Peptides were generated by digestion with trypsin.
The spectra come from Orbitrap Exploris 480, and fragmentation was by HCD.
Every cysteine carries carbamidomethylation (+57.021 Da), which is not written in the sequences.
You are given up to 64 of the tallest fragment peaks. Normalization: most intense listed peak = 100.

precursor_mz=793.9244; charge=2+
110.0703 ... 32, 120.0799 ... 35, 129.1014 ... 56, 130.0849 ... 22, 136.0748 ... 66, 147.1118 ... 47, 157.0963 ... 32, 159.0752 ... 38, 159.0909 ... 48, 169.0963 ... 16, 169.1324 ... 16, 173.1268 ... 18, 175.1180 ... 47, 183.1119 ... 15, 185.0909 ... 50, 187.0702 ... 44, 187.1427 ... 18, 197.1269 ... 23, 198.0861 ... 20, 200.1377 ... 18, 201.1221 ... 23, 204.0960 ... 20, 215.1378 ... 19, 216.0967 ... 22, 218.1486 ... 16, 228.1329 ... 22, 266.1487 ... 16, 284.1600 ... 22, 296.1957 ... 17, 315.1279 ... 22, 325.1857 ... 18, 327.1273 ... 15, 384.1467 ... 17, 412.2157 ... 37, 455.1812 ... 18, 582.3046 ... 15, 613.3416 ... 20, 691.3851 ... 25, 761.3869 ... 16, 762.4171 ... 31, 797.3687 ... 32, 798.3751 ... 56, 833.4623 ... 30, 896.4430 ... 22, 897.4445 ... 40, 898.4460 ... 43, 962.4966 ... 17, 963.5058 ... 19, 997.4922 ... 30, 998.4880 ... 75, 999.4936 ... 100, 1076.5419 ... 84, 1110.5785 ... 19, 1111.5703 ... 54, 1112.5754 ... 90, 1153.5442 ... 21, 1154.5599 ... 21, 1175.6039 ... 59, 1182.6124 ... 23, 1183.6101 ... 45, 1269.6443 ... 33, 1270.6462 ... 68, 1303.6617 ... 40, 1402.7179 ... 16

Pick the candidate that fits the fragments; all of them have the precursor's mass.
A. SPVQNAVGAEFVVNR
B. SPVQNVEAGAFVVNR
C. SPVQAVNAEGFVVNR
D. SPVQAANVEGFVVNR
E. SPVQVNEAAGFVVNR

SPVQVNEAAGFVVNR, option E. Count the b and y ions that match: 7 for A, 10 for B, 9 for C, 9 for D and 13 for E.

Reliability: 0.90
Peak annotations: y1 at 175.1180 | y6 at 691.3851 | y7 at 762.4171 | y8 at 833.4623 | y9 at 962.4966 | y10 at 1076.5419 | y11 at 1175.6039 | y12 at 1303.6617 | y13 at 1402.7179 | b2 at 185.0909 | b3 at 284.1600 | b4 at 412.2157 | b9 at 896.4430 | b3-H2O at 266.1487 | a2 at 157.0963 | NEA internal at 315.1279 | PVQ internal at 325.1857 | F immonium at 120.0799 | y9 isotope at 963.5058